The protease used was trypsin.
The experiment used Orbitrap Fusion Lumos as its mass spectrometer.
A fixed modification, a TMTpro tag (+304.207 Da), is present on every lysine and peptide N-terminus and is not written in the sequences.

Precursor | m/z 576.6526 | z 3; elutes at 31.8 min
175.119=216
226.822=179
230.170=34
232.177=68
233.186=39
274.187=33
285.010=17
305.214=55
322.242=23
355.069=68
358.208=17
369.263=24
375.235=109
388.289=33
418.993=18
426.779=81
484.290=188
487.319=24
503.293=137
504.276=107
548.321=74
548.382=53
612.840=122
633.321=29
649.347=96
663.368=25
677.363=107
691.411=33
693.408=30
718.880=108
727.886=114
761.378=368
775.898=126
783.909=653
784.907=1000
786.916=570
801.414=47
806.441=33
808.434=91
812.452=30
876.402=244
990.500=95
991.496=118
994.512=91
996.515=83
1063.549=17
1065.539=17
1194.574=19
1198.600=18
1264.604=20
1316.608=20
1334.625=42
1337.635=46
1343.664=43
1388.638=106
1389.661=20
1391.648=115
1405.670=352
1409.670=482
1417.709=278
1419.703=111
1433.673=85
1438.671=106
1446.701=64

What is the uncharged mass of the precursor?
1726.936 Da; that is (m/z − 1.00728) times 3.

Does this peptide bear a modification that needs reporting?
No, nothing to report.

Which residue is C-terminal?
Arginine, written R.

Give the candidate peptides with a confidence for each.
KDDQEETVR (prob. 99%)

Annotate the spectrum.
y6 = 761.378, y7 = 876.402, y1 = 175.119, b3^2 = 484.290, b5^2 = 612.840, b7^2 = 727.886, y3 = 375.235, b7-H2O^2 = 718.880, y4 = 504.276, b6^2 = 677.363, b2^2 = 426.779, b4^2 = 548.321, cleaved tag = 305.214, y2 = 274.187, y5 = 633.321, b1^2 = 369.263, y3-NH3 = 358.208